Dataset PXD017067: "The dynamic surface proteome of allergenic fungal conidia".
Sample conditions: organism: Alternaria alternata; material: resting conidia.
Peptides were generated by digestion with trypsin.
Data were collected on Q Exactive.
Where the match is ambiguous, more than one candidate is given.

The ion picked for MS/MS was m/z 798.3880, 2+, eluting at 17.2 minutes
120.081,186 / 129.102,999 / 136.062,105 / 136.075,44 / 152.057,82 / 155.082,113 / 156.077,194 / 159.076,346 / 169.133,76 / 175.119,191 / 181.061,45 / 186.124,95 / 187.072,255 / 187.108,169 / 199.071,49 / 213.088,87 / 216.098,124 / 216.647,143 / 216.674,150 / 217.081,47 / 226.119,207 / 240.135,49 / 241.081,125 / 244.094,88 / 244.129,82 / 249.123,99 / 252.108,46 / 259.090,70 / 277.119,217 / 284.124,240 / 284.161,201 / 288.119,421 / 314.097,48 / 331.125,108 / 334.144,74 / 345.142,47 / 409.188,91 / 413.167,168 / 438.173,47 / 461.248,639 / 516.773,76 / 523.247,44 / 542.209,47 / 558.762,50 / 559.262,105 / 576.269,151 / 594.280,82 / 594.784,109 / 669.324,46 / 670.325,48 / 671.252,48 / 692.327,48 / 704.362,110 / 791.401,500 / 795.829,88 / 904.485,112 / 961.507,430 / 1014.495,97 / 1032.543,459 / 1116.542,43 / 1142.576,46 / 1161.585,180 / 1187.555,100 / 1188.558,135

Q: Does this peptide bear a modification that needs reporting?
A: No modifications to list.

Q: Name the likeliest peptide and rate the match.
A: TGEFEAGISKDGQTR
Chance of being right: 99%
Other candidates: none

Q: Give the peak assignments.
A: 175.119 (y1) | 461.248 (y4) | 576.269 (y5) | 704.362 (y6) | 791.401 (y7) | 904.485 (y8) | 961.507 (y9) | 1032.543 (y10) | 516.773 (y10²⁺) | 1161.585 (y11) | 159.076 (b2) | 288.119 (b3) | 559.262 (b11-H2O²⁺) | 187.072 (int. GE) | 244.129 (int. KD) | 249.123 (int. EF-CO) | 277.119 (int. EF) | 120.081 (imm F)